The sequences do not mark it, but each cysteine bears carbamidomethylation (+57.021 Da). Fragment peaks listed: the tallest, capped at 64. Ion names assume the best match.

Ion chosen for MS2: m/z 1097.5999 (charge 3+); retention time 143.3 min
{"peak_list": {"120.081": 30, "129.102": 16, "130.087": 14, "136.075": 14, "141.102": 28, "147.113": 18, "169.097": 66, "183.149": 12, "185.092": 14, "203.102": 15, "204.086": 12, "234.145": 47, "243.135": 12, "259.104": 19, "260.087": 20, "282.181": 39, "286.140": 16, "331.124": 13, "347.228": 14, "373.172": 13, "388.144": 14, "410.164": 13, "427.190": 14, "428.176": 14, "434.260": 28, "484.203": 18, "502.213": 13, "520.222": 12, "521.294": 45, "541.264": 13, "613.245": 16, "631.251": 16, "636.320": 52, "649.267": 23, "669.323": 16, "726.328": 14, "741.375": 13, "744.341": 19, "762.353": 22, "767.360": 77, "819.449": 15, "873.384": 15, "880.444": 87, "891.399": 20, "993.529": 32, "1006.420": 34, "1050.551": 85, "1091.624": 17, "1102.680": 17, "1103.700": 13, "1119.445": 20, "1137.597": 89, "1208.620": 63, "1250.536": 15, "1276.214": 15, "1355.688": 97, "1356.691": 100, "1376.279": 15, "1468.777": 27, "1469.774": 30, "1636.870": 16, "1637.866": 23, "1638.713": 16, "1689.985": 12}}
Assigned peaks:
mz,ion
129.102,y1-H2O
130.087,y1-NH3
136.075,Imm-Y
147.113,y1
260.087,b3
331.124,b4
410.164,b5-H2O
428.176,b5
541.264,b6
741.375,b8
1102.680,y11
1689.985,y18
Putative IDs:
- SGDAPITVQQLGTAYVSATTGAVATALGLKSLTK	60%
- anything else	40%
Measured neutral mass: 3289.778 Da

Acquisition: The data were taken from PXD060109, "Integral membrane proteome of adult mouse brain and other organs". Organism of origin: Mus musculus. The sample: genotype: wild type; material: forebrain; extract: integral membrane fraction (carbonate-extracted); time: adult. For digestion, trypsin was used.